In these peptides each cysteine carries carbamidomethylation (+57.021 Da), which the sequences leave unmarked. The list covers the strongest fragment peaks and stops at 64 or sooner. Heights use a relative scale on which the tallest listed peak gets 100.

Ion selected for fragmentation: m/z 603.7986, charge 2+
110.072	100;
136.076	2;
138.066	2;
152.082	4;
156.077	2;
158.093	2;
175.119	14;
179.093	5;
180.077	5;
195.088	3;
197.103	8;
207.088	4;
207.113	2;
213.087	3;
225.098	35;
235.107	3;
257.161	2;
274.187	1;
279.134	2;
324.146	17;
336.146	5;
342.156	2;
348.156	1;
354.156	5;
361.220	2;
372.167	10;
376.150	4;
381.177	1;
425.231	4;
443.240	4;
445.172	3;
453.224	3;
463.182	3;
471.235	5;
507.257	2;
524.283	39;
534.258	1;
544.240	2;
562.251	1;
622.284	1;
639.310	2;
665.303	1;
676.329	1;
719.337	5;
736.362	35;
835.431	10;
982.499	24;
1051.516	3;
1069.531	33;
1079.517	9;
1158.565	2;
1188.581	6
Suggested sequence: HSFVPDYSVR
Conf.: 0.99
Mods: none | Calculated mass: 1205.5829 Da | Precursor error: -0.2 ppm | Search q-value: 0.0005 | Precursor neutral mass: 1205.583 Da
Marked peaks:
H immonium 110.072
Y immonium 136.076
y1-NH3 158.093
y1 175.119
a2 197.103
b2-H2O 207.088
int. SF-CO 207.113
int. PD 213.087
b2 225.098
int. SF 235.107
y2-NH3 257.161
y2 274.187
b3-H2O 354.156
y3 361.220
b3 372.167
int. PDY 376.150
a4 443.240
b4-H2O 453.224
int. PDYS 463.182
b4 471.235
y4-NH3 507.257
y4 524.283
int. PDYSV 562.251
y5-NH3 622.284
y5 639.310
b6-H2O 665.303
y6-NH3 719.337
y6 736.362
y7 835.431
y8 982.499
y9-H2O 1051.516
y9 1069.531

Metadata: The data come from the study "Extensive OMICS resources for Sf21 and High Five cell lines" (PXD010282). Species in the dataset: Spodoptera frugiperda and Trichoplusia ni. Sample details: strain: Sf21; material: cells; extract: tryptic peptides, high pH reversed-phase prefractionated; method: MaxQuant Andromeda peak list, HCD FTMS. Digestion: trypsin. Processing: isotope clusters collapsed and converted to charge 1; other peaks left as measured.